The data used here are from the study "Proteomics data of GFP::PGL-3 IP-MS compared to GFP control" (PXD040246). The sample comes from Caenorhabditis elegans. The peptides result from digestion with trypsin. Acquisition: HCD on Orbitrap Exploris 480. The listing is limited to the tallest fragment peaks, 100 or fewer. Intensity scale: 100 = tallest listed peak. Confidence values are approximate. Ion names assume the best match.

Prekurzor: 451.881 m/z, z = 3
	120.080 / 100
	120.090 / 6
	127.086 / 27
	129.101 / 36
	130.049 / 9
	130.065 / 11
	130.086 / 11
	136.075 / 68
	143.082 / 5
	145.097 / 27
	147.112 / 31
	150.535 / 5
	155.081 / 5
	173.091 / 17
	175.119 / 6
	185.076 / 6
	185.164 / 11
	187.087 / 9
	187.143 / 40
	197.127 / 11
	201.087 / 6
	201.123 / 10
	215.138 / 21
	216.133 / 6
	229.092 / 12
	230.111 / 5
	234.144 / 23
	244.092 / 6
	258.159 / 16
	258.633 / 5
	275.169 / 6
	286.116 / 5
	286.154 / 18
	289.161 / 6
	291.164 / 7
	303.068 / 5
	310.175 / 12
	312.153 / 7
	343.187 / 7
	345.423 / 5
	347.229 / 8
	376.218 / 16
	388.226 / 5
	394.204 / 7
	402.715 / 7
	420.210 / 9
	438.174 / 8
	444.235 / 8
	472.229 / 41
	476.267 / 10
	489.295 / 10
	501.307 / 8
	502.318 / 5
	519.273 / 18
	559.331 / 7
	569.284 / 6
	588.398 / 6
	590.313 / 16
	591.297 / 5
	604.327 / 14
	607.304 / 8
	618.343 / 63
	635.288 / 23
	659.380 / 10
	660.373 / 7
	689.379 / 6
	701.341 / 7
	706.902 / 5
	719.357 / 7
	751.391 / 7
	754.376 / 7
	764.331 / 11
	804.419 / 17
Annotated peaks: y1 +K at 147.11, y2 +Q at 275.17, y3 +T at 376.22, y4 +L at 489.30, y5 +D at 604.33, y6 +F at 751.39, b2 +NN at 229.09, b3 +G at 286.12, y1-H2O at 129.10, y1-NH3 at 130.09, Imm-F at 120.08
Best hit: NNGSTEFDLTQK (prob. 99%)
Formula: C56H88N16O23; Monoisotopic mass: 1352.6208 Da; Protein match: Large ribosomal subunit protein uL3 (rpl-3, P50880); Species: Caenorhabditis elegans; Observed mass: 1352.621 Da